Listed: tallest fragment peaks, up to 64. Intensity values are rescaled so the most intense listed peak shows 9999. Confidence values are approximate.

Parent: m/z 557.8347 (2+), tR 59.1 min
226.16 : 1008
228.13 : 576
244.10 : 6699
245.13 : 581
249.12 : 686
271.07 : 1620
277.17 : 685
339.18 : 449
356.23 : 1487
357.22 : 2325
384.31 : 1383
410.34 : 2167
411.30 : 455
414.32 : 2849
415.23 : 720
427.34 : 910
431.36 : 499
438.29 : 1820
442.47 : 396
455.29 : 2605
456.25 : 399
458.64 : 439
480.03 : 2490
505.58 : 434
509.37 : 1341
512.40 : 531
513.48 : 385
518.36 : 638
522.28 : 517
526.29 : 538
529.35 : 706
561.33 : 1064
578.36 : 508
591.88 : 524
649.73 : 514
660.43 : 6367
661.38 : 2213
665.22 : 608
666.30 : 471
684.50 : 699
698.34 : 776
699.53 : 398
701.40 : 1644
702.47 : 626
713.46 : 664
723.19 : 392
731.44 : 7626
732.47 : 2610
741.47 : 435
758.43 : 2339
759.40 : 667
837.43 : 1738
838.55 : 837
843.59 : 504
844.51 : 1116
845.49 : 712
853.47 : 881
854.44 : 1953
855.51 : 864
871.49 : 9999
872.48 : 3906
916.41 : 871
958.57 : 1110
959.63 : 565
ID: GVNLAVFGIPK (50%); else GVNIAVFGIPK (50%)
I/L variants: identical fragment masses.
Observed mass: 1113.655 Da
What each peak is, taking the likeliest candidate: 226.16 -> y2-H2O, 244.10 -> y2, 271.07 -> b3, 339.18 -> y3-H2O, 356.23 -> a4, 357.22 -> y3, 384.31 -> b4, 414.32 -> y4, 415.23 -> y4 M+1, 438.29 -> b5-NH3, 455.29 -> b5, 456.25 -> b5 M+1, 480.03 -> y9++, 526.29 -> a6, 529.35 -> y10++, 561.33 -> y5, 660.43 -> y6, 661.38 -> y6 M+1, 701.40 -> b7, 702.47 -> b7 M+1, 713.46 -> y7-H2O, 731.44 -> y7, 732.47 -> y7 M+1, 741.47 -> b8-NH3, 758.43 -> b8, 759.40 -> b8 M+1, 844.51 -> y8, 845.49 -> y8 M+1, 853.47 -> b9-H2O, 854.44 -> b9-NH3, 855.51 -> b9-NH3 M+1, 871.49 -> b9, 872.48 -> b9 M+1, 958.57 -> y9, 959.63 -> y9 M+1

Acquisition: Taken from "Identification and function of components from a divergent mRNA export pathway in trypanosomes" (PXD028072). Sample: Trypanosoma cruzi Dm28c. Conditions of this sample: strain: Dm28c; treatment: pull-down bait TcSub2. Proteins were digested with trypsin. The data come from LTQ Orbitrap XL ETD. Fragment masses are of low resolution, good to about 0.5 m/z.